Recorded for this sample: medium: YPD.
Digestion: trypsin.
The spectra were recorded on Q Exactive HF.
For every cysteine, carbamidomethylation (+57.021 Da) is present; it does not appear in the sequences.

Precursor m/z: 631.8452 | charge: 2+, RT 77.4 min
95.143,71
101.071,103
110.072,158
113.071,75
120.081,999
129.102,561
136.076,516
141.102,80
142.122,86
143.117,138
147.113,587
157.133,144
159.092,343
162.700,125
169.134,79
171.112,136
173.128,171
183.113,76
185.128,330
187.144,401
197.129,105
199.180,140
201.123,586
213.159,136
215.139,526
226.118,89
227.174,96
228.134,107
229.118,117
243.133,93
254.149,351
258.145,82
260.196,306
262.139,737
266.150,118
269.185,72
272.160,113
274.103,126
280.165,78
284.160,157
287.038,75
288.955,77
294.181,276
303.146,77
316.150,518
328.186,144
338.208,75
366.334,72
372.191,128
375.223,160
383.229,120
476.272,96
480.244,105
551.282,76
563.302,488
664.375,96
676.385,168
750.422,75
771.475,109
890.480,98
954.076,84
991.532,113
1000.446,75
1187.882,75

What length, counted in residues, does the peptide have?
A total of 12 residues.

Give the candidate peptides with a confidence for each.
{"GTITDVISTIDK": "95%"}

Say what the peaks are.
262.139 y2 | 147.113 y1 | 129.102 y1-H2O | 316.150 int. TDV | 563.302 y5 | 254.149 b3-H2O | 676.385 y6 | 375.223 y3 | 328.186 int. DVI | 272.160 b3 | 991.532 y9 | 890.480 y8 | 476.272 y4

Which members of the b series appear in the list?
b3.

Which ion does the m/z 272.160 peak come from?
What appears at m/z 272.160 is b3, namely the first 3 residues (GTI), charge 1+.

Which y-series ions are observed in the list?
y1, y2, y3, y4, y5, y6, y8 and y9.

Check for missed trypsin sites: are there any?
No missed sites.